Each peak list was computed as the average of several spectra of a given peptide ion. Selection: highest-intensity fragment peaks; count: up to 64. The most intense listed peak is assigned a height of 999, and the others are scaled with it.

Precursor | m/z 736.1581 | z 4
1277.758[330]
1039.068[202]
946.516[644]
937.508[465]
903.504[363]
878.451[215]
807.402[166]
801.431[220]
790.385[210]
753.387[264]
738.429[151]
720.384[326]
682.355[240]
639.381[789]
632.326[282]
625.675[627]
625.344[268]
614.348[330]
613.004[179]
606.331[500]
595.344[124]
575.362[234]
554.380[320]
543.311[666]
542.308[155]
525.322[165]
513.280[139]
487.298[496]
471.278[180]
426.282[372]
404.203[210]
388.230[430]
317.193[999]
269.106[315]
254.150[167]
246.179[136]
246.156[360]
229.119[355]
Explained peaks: 246.156 -> y2 +AR; 317.193 -> y3 +A; 388.230 -> y4 +A; 487.298 -> y5 +V; 682.355 -> y6 +Y[Dioxidation]; 753.387 -> y7 +A; 937.508 -> y9 +AL; 426.282 -> b4; 554.380 -> b5 +K; 525.322 -> b10++; 1277.758 -> b12 +VE; 639.381 -> b12++; 738.429 -> b14++ +PT; 946.516 -> b19++; 229.119 -> internal VE; 254.150 -> internal PGV; 595.344 -> internal PGVELV
Rank 1: RGVLKPGVELVEPTSGNTGIALAY[Dioxidation]VAAAR
Confidence: 0.90
Bonds covered: 13 of 28 | Protein's organism: Escherichia coli

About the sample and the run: Sampled organism(s): Escherichia coli. Fragmentation = HCD.